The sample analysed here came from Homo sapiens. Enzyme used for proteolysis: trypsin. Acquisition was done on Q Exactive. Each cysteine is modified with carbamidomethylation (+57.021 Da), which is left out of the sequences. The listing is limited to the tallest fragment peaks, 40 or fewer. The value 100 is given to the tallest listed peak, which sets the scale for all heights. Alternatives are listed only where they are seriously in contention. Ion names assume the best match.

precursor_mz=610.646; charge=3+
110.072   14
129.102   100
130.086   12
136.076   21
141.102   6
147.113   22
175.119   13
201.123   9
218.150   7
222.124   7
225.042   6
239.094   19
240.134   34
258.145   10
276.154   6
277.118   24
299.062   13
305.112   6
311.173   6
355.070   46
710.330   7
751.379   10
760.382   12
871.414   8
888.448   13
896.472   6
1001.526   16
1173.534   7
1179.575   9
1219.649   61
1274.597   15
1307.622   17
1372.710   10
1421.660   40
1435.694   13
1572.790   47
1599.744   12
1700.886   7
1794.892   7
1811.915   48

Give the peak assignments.
y1 +K: 147.113
y2 +E: 276.154
y6: 760.382
y7 +Q: 888.448
y8 +I: 1001.526
y11 +NEK: 1372.710
y12 2+ +E: 751.379
y13 +A: 1572.790
y14 +K: 1700.886
b2 +EK: 258.145
y1-H2O: 129.102
y1-NH3: 130.086
y7-NH3: 871.414
b2-H2O: 240.134
b3-H2O: 311.173

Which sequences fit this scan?
EKAENEKIQNEQLEK
How sure: 99%
Other possibilities: -

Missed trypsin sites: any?
Missed after K2 and K7; count 2.

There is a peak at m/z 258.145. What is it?
Ion: b2. m/z: 258.145. Corresponds to the first 2 residues (EK), charge 1+.

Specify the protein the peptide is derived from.
Nucleoprotein TPR (TPR, P12270), residues 685 to 699.